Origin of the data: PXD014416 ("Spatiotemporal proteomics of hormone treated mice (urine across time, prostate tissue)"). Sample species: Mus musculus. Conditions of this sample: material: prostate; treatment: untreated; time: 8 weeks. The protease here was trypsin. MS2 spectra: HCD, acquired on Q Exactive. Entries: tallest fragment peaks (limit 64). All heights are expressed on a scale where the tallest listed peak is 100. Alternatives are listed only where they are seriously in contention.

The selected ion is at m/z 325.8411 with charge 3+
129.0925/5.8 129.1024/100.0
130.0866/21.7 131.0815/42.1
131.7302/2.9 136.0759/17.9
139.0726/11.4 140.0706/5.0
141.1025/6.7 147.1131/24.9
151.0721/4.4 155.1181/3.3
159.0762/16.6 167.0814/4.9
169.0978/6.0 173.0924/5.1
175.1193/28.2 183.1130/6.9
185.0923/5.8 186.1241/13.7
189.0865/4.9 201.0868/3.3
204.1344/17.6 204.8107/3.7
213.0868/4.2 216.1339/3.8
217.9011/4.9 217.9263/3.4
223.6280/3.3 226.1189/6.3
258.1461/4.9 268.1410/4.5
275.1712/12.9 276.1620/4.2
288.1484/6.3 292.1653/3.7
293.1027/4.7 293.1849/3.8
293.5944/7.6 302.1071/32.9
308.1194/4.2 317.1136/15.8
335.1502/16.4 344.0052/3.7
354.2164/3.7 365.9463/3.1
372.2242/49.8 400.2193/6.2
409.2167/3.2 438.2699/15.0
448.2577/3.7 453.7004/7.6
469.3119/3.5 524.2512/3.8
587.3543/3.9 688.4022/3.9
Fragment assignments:
y1 +K	147.1131
y2 +G	204.1344
y3 +A	275.1712
y4 +P	372.2242
y6 +SK	587.3543
y7 +T	688.4022
b2 +SA	159.0762
y1-H2O	129.1024
y1-NH3	130.0866
y2-H2O	186.1241
y3-NH3	258.1461
y4-H2O	354.2164
y8-H2O++	400.2193
a2	131.0815
internal-PAG	226.1189
Peptide matches:
1. SAETSKPAGK, 99%
Precursor error: -1.8 ppm
Explained intensity: 53%
Bond coverage: 7 of 9
Observed mass: 974.501 Da